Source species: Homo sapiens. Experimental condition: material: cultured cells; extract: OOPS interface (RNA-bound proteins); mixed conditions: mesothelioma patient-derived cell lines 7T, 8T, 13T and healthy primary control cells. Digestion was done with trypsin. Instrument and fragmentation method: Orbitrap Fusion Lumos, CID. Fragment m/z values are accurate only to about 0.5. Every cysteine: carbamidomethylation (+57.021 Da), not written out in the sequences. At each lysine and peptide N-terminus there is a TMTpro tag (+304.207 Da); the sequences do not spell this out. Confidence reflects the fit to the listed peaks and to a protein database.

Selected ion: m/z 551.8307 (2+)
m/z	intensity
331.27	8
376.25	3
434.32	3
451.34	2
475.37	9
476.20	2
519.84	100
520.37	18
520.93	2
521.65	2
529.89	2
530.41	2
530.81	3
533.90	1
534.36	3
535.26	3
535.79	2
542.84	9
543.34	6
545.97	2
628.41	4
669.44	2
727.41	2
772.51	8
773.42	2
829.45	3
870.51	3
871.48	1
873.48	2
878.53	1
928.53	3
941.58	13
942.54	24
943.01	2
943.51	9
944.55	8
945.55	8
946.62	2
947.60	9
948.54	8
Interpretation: AVPAEGVR
Estimated confidence: 0.90
Mods: only the fixed ones
Formula: C42[13C]7H84N12[15N]2O14
Theoretical neutral mass: 1101.6467 Da
Precursor error: +0.1 ppm
Intensity explained: 18%
Bonds covered: 5 of 7
Protein: Mannosyl-oligosaccharide glucosidase (MOGS, Q13724)
Protein positions: 10-17
What each peak is: {"331.27": "y3+", "628.41": "y6+", "727.41": "y7+", "376.25": "b1+", "475.37": "b2+", "772.51": "b5+", "829.45": "b6+", "928.53": "b7+", "542.84": "p-H2O++", "476.20": "b2+ isotope", "773.42": "b5+ isotope"}